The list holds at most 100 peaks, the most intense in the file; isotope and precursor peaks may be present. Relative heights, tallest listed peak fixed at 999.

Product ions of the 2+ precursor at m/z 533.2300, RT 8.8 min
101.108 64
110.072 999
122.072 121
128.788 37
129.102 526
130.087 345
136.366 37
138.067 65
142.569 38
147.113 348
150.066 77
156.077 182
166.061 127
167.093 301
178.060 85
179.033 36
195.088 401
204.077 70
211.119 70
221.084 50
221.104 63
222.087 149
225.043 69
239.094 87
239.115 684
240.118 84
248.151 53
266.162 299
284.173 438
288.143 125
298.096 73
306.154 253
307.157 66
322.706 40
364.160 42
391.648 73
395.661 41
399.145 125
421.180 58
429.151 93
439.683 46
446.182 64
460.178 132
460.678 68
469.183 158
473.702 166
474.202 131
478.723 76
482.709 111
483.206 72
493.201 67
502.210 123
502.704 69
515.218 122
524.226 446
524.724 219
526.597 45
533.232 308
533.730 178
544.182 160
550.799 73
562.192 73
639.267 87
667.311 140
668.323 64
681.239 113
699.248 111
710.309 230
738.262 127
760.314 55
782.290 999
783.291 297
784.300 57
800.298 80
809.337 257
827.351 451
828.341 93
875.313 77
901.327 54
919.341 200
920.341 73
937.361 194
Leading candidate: THC(+57.02)FVDHK + a sodium ion in place of a proton (+21.982 Da) (site open) - good
Neutral mass: 1064.445 Da
Ion assignments: [(101.108, "immonium K"), (110.072, "immonium H"), (129.102, "y1-18"), (130.087, "y1-17"), (147.113, "y1"), (211.119, "a2"), (221.104, "b2-18"), (239.115, "b2"), (240.118, "b2 iso1"), (266.162, "y2-18"), (284.173, "y2"), (298.096, "HC(+57.02) internal"), (391.648, "b6^2+"), (399.145, "b3"), (421.180, "y3"), (460.178, "b7^2+"), (460.678, "b7^2+ iso1"), (473.702, "y7-18^2+"), (474.202, "y7-18^2+ iso1"), (482.709, "y7^2+"), (483.206, "y7^2+ iso1"), (524.226, "p-18^2+"), (524.724, "p-18^2+ iso1"), (533.232, "p^2+"), (533.730, "p^2+ iso1"), (544.182, "C(+57.02)FVD(+21.98) internal"), (667.311, "y5"), (782.290, "b6"), (783.291, "b6 iso1"), (784.300, "b6 iso2"), (809.337, "y6-18"), (827.351, "y6"), (901.327, "b7-18"), (919.341, "b7"), (920.341, "b7 iso1")]

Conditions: Source species: Salmo salar. Experimental condition: material: blood serum. Protein digestion was performed with trypsin. Tandem mass spectra were obtained on Q Exactive by means of HCD fragmentation.